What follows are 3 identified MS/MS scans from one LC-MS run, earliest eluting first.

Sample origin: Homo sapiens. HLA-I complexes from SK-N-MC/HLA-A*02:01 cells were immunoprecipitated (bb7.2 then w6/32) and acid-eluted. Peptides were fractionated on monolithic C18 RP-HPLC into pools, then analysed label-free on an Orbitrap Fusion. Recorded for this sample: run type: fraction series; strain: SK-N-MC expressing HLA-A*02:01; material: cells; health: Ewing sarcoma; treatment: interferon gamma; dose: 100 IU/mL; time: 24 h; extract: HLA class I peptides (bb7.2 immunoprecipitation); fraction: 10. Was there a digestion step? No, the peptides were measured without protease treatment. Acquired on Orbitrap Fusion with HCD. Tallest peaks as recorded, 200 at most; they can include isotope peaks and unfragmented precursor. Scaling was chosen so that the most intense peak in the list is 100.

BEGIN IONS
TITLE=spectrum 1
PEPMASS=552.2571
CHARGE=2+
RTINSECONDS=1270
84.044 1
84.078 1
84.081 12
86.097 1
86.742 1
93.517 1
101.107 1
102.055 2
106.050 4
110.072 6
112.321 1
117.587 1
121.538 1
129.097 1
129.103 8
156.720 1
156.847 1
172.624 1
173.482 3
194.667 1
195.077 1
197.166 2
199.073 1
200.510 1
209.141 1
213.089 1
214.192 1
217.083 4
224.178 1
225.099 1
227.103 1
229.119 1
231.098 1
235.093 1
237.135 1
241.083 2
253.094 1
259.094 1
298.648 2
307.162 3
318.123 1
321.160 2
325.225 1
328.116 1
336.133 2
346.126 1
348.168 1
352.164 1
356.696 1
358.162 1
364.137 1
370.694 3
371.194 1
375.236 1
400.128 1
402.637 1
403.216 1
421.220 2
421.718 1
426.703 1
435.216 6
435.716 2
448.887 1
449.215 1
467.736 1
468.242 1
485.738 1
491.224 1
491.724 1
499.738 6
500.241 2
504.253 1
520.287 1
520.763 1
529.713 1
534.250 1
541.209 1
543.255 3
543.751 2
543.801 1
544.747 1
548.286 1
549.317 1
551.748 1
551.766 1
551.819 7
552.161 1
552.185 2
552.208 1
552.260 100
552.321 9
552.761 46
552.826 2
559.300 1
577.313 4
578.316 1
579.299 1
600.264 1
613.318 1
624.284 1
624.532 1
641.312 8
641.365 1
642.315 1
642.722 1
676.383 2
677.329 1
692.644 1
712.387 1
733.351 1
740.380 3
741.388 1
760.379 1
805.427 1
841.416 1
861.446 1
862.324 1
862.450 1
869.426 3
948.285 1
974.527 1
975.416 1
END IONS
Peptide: KIM(ox)DHVEES - 99%
Calculated monoisotopic mass: 1102.4965 Da
Precursor mass error: +2.9 ppm
Bond coverage: 7 of 8
From protein: Integrator complex assembly factor BRAT1 (BRAT1, Q6PJG6)
Order not fixed by the main ion series: M3-D4
Assignments: 552.260 prec++, 552.761 prec++ isotope, 84.081 imm K-NH3, 641.312 b5, 435.216 b7++, 499.738 b8++, 110.072 imm H, 217.083 y2-H2O, 577.313 b5-CH4SO, 106.050 y1, 740.380 b6, 543.255 prec-H2O++, 869.426 b7, 370.694 b6++, 241.083 EE-H2O internal, 435.716 b7++ isotope, 676.383 b6-CH4SO, 543.751 prec-H2O++ isotope, 102.055 imm E, 500.241 b8++ isotope, 321.160 b5++, 259.094 EE internal, 975.416 y8, 624.284 b5-NH3, 805.427 b7-CH4SO, 862.324 y7, 225.099 DH-CO internal, 84.044 imm E-H2O, 86.097 imm L/I, 231.098 EE-CO internal, 235.093 y2, 642.315 b5 isotope, 346.126 y3-H2O, 229.119 VE internal, 741.388 b6 isotope, 578.316 b5-CH4SO isotope, 358.162 VEE internal, 253.094 DH internal, 712.387 a6, 237.135 HV internal, 491.224 b8-NH3++, 504.253 b4, 364.137 y3, 400.128 M(ox)DH internal, 613.318 a5, 426.703 b7-NH3++, 209.141 HV-CO internal, 600.264 y5, 224.178 b2-H2O, 101.107 a1, 491.724 b8-NH3++ isotope, 371.194 b6++ isotope, 214.192 a2, 352.164 DHV internal, 325.225 b3-CH4SO

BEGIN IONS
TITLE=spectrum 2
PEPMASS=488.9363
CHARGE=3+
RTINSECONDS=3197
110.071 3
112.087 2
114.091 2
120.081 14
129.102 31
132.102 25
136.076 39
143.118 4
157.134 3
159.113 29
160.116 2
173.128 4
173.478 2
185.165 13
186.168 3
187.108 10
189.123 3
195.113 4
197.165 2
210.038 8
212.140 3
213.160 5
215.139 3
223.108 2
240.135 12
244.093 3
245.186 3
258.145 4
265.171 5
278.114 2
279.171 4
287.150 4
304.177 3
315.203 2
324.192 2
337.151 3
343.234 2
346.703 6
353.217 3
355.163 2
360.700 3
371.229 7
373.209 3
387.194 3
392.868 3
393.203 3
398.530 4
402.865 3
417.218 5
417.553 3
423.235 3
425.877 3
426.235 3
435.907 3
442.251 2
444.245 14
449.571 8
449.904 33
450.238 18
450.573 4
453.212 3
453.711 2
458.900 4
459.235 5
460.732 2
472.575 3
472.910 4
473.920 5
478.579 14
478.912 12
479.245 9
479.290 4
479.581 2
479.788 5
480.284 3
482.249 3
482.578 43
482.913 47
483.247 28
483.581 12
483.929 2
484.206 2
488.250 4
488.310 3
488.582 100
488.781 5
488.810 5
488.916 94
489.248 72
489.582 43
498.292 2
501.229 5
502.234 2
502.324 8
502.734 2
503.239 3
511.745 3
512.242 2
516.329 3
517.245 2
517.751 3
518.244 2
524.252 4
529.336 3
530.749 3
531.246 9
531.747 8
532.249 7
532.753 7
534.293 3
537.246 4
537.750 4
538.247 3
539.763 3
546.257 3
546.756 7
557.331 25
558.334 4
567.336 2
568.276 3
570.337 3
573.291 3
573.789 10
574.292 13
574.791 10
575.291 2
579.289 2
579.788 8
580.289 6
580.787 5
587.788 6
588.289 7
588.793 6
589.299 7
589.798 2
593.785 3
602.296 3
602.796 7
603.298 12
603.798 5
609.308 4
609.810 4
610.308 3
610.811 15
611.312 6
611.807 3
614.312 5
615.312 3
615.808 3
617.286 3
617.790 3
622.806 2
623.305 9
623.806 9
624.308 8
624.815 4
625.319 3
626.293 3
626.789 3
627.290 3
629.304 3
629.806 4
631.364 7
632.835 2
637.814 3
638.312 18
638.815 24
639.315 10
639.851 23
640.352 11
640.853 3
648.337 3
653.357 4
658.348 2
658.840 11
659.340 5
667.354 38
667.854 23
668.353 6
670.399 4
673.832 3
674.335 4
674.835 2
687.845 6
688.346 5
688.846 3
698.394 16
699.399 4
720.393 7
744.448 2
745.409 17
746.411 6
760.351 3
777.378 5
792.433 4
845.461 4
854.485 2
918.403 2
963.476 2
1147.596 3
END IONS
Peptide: SVKEIYNEKELL - 99%
Calculated monoisotopic mass: 1463.7872 Da
Precursor mass error: -0.1 ppm
Bond coverage: 9 of 11
From protein: Eukaryotic translation initiation factor 3 subunit E (EIF3E, P60228)
Order not fixed by the main ion series: S1-V2, K9-E10
Assignments: 136.076 imm Y, 667.354 b11++, 159.113 a2, 132.102 y1, 557.331 b5, 639.851 y10++, 667.854 b11++ isotope, 745.409 y6, 610.811 b10++, 444.245 b4, 640.352 y10++ isotope, 658.840 b11-NH3++, 187.108 b2, 502.324 y4, 371.229 KEI internal, 631.364 y5, 720.393 b6, 668.353 b11++ 2nd isotope, 611.312 b10++ isotope, 746.411 y6 isotope, 659.340 b11-NH3++ isotope, 501.229 NEKE internal, 279.171 b5++, 558.334 b5 isotope, 602.296 b10-NH3++, 529.336 a5, 640.853 y10++ 2nd isotope, 426.235 b4-H2O, 534.293 KEIY internal, 360.700 b6++, 373.209 y6++, 353.217 KEI-H2O internal, 245.186 y2, 502.234 NEKE internal isotope, 963.476 b8, 114.091 y1-H2O, 658.348 b11-H2O++, 315.203 b3, 160.116 a2 isotope

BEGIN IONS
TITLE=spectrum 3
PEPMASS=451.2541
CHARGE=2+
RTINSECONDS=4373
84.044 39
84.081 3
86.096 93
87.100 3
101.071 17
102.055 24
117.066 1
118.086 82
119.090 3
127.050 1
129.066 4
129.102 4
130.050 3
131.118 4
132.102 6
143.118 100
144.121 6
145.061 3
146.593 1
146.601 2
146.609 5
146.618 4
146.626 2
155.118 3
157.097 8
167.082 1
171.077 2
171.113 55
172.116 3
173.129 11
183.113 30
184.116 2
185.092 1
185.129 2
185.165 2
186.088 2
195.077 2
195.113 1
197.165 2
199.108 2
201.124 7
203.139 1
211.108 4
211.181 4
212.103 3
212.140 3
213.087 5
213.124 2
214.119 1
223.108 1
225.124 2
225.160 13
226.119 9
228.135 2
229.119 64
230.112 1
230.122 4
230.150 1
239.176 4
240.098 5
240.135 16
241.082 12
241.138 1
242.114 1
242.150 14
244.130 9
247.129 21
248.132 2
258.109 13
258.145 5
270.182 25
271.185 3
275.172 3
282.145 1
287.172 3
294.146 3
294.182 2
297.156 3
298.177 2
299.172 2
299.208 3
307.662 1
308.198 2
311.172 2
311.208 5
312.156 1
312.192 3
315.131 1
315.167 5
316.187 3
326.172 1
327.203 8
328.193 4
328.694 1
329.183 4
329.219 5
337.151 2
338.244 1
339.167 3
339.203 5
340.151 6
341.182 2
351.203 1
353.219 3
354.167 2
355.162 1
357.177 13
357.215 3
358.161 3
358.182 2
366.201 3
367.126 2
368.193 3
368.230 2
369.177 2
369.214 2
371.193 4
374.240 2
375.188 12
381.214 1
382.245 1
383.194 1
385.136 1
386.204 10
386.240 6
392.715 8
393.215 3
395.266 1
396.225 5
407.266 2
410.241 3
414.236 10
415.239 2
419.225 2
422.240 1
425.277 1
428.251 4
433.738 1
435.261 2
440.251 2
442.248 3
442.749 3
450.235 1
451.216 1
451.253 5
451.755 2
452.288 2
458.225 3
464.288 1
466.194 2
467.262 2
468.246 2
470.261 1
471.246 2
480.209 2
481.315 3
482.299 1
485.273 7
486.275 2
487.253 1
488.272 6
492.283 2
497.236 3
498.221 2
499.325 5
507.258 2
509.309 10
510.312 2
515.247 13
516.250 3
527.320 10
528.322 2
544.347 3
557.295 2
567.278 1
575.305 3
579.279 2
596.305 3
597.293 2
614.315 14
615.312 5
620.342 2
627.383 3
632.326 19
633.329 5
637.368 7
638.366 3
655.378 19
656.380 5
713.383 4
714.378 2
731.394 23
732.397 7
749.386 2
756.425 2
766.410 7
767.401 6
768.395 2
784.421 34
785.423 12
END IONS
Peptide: GLVGSLQEV - 99%
Calculated monoisotopic mass: 900.4916 Da
Precursor mass error: +2.2 ppm
Bond coverage: 7 of 8
From protein: Anaphase-promoting complex subunit 1 (ANAPC1, Q9H1A4)
Order not fixed by the main ion series: G1-L2
Assignments: 143.118 a2, 86.096 imm L/I, 118.086 y1, 229.119 y2-H2O, 171.113 b2, 84.044 imm E-H2O, 784.421 b8, 183.113 SL-H2O internal, 270.182 b3, 102.055 imm E, 731.394 y7, 247.129 y2, 632.326 y6, 655.378 b7, 101.071 imm Q, 240.135 GSL-H2O internal, 242.150 LQ internal, 614.315 y6-H2O, 357.177 y3-H2O, 258.109 QE internal, 785.423 b8 isotope, 375.188 y3, 173.129 SL-CO internal, 414.236 b5, 527.320 b6, 509.309 b6-H2O, 386.204 GSLQ internal, 226.119 VGS-H2O internal, 244.130 VGS internal, 157.097 VG internal, 327.203 b4, 766.410 b8-H2O, 732.397 y7 isotope, 637.368 b7-H2O, 201.124 SL internal, 767.401 b8-NH3, 144.121 a2 isotope, 488.272 y4, 386.240 a5, 656.380 b7 isotope, 258.145 GSL internal, 633.329 y6 isotope, 396.225 b5-H2O, 499.325 a6, 451.253 prec++, 240.098 QE-H2O internal, 230.122 y2-H2O isotope, 329.183 SLQ internal, 713.383 y7-H2O, 371.193 LQE internal, 129.102 VG-CO internal, 87.100 imm L/I isotope, 172.116 b2 isotope, 442.248 prec-H2O++, 575.305 y5, 458.225 SLQE internal, 627.383 a7, 119.090 y1 isotope, 358.161 y3-NH3, 145.061 GS internal, 638.366 b7-H2O isotope, 271.185 b3 isotope, 357.215 LVGS internal, 299.208 a4, 442.749 prec-H2O++ isotope, 528.322 b6 isotope, 451.755 prec++ isotope, 756.425 a8, 311.172 SLQ-H2O internal, 184.116 SL-H2O internal isotope, 510.312 b6-H2O isotope, 248.132 y2 isotope, 415.239 b5 isotope, 358.182 y3-H2O isotope, 471.246 y4-NH3, 557.295 y5-H2O, 117.066 GS-CO internal, 470.261 y4-H2O, 230.112 QE-CO internal, 241.138 GSL-H2O internal isotope, 127.050 GS-H2O internal